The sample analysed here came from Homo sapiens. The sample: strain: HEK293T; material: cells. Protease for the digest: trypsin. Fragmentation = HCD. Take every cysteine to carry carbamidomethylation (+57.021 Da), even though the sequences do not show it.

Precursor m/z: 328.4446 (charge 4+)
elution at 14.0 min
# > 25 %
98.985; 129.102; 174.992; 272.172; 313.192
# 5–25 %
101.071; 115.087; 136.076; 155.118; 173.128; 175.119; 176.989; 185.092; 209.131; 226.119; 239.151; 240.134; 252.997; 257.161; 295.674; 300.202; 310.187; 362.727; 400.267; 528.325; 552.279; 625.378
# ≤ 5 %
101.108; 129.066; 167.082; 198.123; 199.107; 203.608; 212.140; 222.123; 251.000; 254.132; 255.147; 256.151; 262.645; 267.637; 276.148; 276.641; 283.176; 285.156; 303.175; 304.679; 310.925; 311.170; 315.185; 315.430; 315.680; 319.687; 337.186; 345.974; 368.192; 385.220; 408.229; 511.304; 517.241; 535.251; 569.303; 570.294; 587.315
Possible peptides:
1. KQQTTVPQKPR (confidence 99%)
Modified residues: none | Formula: C56H99N19O17 | Calculated monoisotopic mass: 1309.7466 Da | Matched intensity: 50% | Cleavages seen: 8 of 10 | Protein match: Polymerase delta-interacting protein 3 (POLDIP3, Q9BY77) | Location: 102-112 | Observed mass: 1309.749 Da
Peak annotations:
101.071  immonium Q
101.108  a(1)
175.119  y(1)
198.123  internal-PQ-CO
209.131  y(5)^3
226.119  internal-PQ
239.151  b(2)-H2O
240.134  b(2)-NH3
255.147  y(2)-NH3
256.151  y(4)-NH3^2
257.161  b(2)
272.172  y(2)
285.156  b(5)-H2O^2
304.679  y(5)-NH3^2
313.192  y(5)^2
362.727  y(6)^2
368.192  b(3)-NH3
385.220  b(3)
400.267  y(3)
511.304  y(4)-NH3
528.325  y(4)
569.303  b(5)-H2O
570.294  b(5)-NH3
587.315  b(5)
625.378  y(5)